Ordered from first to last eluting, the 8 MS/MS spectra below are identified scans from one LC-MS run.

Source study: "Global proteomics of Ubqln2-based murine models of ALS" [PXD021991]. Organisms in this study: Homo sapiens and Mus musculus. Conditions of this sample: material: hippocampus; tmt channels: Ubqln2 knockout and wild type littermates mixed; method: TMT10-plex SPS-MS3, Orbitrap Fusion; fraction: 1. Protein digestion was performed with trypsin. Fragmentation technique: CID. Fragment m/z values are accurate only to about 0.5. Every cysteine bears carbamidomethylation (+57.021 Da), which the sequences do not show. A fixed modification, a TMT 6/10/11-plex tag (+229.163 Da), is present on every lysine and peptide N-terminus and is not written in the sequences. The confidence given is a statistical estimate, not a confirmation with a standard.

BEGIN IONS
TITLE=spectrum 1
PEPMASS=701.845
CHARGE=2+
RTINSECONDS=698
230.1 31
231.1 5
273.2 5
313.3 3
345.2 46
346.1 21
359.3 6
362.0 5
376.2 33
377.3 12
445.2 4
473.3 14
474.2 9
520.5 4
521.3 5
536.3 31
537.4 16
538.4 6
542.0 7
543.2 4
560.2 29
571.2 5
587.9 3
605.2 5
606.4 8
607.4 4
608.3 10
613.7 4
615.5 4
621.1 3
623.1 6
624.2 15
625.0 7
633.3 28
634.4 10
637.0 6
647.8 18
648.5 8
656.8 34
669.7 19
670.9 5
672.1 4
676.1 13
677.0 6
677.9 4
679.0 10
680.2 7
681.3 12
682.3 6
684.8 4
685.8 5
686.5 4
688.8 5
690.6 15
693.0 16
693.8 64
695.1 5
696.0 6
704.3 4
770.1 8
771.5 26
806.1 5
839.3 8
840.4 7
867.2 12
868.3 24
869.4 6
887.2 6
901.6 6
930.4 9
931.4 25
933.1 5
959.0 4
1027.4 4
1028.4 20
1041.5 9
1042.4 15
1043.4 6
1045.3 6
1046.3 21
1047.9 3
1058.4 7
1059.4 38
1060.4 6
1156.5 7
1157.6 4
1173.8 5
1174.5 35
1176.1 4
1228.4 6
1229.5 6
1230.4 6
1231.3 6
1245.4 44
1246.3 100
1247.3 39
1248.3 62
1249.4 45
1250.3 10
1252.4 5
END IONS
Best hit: DQCAYCK (confidence 90%)
Identified fragments:
mz,ion
345.2,b1
359.3,y1-NH3
376.2,y1
445.2,a2
473.3,b2
536.3,y2
605.2,a3
633.3,b3
634.4,b3 M+1
681.3,y3-H2O
693.0,prec-H2O++
704.3,b4
770.1,y4
867.2,b5
930.4,y5
1027.4,b6
1041.5,y6-NH3
1058.4,y6

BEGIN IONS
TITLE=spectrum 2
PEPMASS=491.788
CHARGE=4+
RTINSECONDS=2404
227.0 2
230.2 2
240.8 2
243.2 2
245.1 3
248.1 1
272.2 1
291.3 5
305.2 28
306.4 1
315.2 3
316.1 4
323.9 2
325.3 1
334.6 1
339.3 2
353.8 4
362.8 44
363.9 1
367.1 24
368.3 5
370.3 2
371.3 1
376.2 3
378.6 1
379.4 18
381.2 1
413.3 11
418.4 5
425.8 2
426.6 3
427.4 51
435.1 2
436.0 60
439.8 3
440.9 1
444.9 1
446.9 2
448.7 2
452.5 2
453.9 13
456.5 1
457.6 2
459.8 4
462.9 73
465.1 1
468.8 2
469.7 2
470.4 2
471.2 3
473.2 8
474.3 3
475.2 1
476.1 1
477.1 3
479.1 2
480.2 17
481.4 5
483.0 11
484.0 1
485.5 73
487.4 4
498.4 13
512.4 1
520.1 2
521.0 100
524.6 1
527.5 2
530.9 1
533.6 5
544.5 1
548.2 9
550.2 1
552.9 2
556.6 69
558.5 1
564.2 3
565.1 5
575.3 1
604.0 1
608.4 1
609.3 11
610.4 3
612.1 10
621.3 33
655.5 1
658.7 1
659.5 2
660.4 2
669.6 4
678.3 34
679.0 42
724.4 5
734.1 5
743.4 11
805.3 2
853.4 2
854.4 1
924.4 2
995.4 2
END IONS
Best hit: HIEDEAAVLQRPK (confidence 99%)
Identified fragments:
mz,ion
305.2,b3++
315.2,y3++
339.3,a1
362.8,b4++
367.1,b1
368.3,b1 M+1
376.2,y1
379.4,y4++
427.4,b5++
436.0,y5++
453.9,b6-H2O++
462.9,b6++
473.2,y2
474.3,y2 M+1
480.2,b2
481.4,b2 M+1
485.5,y6++
498.4,b7++
521.0,y7++
548.2,b8++
556.6,y8++
609.3,b3
610.4,b3 M+1
621.3,y9++
678.3,y10++
724.4,b4
743.4,y11++
853.4,b5
854.4,b5 M+1
995.4,b7

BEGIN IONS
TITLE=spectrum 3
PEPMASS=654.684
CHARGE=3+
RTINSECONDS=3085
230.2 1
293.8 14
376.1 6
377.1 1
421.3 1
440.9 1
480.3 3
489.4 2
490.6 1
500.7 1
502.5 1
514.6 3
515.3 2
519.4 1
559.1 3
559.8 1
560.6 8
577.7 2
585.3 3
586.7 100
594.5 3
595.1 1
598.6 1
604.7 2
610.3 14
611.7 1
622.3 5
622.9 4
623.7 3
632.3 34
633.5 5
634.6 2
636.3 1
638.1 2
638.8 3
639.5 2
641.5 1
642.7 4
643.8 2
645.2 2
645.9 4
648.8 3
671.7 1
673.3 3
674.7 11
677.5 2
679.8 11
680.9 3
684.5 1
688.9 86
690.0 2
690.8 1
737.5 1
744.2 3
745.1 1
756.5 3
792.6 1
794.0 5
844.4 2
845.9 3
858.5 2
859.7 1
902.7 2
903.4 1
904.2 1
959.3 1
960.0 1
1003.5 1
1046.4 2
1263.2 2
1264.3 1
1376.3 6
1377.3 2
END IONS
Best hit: EDQAANTSCGLPLK (confidence 99%)
Identified fragments:
mz,ion
293.8,y3++
376.1,y1
377.1,y1 M+1
480.3,b7++
489.4,y2
585.3,b3-NH3
586.7,y3
610.3,y9++
632.3,b10++
648.8,prec-H2O+++
673.3,b4
679.8,b11-H2O++
688.9,b11++
744.2,b5
745.1,b5 M+1
756.5,y5
858.5,b6
859.7,b6 M+1

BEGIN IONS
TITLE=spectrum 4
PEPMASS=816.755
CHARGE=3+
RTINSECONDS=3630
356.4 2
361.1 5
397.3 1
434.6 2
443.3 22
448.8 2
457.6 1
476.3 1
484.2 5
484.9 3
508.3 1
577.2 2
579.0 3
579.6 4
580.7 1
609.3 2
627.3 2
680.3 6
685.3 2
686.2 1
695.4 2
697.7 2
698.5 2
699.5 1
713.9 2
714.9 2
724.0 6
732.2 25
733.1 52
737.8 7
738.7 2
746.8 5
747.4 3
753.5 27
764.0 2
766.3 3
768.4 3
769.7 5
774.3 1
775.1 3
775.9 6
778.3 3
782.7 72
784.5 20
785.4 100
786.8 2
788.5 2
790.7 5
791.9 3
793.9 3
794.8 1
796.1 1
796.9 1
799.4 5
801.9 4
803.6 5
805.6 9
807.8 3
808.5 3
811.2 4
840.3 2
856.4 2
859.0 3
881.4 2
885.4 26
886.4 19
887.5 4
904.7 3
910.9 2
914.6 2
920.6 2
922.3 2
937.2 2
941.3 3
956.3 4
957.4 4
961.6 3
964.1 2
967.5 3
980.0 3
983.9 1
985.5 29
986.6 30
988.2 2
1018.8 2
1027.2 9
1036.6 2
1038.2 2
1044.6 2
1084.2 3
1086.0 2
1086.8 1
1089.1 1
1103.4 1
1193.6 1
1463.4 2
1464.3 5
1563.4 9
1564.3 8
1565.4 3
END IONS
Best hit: QVLGAESAPPGQQAPPNTDWR (confidence 99%)
Identified fragments:
mz,ion
361.1,y2
443.3,y7++
577.2,y4
680.3,b5-H2O
732.2,y13++
746.8,b13++
782.7,b14++
885.4,y7
956.3,y8
967.5,b8-H2O
985.5,b8
986.6,b18++

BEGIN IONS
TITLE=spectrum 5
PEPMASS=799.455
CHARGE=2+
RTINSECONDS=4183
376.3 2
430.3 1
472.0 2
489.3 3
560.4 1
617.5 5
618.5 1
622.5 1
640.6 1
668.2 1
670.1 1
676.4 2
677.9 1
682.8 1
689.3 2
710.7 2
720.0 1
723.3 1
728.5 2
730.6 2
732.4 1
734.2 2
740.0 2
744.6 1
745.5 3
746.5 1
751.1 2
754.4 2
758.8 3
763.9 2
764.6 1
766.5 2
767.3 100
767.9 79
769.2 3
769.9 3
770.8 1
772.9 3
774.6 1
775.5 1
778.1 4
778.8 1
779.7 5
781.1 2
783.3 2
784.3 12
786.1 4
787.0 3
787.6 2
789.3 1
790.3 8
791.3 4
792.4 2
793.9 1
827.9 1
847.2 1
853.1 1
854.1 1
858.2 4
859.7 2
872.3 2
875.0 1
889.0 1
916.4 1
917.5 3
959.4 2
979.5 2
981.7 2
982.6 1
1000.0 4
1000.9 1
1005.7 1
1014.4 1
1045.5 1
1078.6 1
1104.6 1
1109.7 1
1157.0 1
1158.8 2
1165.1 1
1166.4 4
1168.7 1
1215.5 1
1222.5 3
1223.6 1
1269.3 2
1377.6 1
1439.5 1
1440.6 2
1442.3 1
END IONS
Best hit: AEM[+15.9949]YLQGALK (confidence 90%)
Identified fragments:
mz,ion
376.3,y1
489.3,y2
617.5,y4
618.5,y4 M+1
745.5,y5
746.5,y5 M+1
790.3,prec-H2O++
1222.5,b9
1223.6,b9 M+1

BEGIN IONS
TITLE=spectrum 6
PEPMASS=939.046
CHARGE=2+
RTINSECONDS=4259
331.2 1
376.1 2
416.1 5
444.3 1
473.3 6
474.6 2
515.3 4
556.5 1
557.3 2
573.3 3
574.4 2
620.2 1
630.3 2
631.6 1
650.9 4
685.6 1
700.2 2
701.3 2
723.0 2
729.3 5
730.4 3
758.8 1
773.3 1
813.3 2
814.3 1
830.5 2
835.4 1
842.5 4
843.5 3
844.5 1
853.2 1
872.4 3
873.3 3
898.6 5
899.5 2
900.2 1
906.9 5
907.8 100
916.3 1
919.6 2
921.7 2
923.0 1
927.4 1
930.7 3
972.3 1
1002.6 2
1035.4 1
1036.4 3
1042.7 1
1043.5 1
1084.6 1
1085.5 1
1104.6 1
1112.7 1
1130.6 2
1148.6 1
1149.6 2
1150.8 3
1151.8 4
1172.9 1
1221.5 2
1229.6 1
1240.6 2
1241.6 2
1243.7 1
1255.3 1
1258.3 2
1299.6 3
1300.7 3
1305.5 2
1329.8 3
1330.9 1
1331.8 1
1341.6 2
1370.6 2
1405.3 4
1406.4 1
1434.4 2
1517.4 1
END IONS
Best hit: TIEGVIVTSQM[+15.9949]PK (confidence 90%)
Identified fragments:
mz,ion
376.1,y1
416.1,a2
473.3,y2
573.3,b3
701.3,a5
729.3,b5
842.5,b6
1130.6,y8-H2O
1240.6,b10-NH3
1241.6,b10-NH3 M+1

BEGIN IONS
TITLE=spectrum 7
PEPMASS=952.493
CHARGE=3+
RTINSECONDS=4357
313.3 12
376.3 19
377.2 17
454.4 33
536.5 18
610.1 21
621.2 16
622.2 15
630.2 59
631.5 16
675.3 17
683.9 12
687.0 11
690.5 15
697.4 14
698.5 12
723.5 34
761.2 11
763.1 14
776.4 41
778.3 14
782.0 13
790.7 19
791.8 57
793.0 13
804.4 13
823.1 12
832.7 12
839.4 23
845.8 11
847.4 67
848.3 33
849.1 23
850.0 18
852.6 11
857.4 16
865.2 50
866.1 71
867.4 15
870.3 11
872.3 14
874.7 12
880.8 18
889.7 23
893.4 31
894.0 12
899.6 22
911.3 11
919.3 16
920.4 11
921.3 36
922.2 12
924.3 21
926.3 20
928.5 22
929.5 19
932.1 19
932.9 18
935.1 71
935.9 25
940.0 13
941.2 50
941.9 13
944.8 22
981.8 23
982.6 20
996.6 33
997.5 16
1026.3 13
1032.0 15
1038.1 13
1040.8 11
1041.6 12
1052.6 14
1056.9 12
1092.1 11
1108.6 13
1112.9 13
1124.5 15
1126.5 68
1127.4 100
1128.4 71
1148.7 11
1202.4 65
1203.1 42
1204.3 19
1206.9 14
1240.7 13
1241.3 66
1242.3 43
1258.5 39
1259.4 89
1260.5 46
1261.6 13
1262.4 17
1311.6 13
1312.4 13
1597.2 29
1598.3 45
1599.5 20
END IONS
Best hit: ESVTDYTTPSSSLPNTVATNNAK (confidence 90%)
Identified fragments:
mz,ion
376.3,y1
675.3,y4
690.5,b11-H2O++
761.2,b5
776.4,y5
847.4,y6
848.3,y6 M+1
865.2,y15++
924.3,b6
928.5,y7-H2O
1040.8,b18++
1108.6,b8-H2O
1126.5,b8
1258.5,y10

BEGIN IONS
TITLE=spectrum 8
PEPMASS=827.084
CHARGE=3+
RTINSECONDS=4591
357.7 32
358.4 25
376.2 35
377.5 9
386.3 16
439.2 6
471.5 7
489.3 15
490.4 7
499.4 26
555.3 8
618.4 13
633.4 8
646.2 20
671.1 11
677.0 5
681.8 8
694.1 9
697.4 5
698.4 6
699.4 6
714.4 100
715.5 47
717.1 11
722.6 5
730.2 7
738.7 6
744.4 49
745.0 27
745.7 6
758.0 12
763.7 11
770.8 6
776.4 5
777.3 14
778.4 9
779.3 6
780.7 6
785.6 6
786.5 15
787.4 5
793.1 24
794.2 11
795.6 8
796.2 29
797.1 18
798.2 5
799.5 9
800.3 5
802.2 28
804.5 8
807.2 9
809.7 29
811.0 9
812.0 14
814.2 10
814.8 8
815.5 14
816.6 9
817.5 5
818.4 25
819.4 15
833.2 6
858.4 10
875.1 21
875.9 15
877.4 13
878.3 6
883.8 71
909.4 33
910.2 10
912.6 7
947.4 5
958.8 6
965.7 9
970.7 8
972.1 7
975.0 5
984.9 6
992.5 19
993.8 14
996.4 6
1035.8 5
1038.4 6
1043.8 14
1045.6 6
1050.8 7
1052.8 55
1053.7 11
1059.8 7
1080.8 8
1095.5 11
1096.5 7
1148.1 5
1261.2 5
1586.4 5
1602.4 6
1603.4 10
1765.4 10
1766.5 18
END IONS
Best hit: STNTYIGEDNYDYPQIK (confidence 99%)
Identified fragments:
mz,ion
357.7,y4++
376.2,y1
439.2,y5++
489.3,y2
633.4,b4
697.4,y4-NH3
714.4,y4
715.5,y4 M+1
744.4,b11++
777.3,y11-NH3++ or y11-H2O++
796.2,b5
797.1,b5 M+1
802.2,b12++
877.4,y5
878.3,y5 M+1
883.8,b13++
909.4,b6
910.2,b6 M+1
992.5,y6
1052.8,b16++
1095.5,b8
1096.5,b8 M+1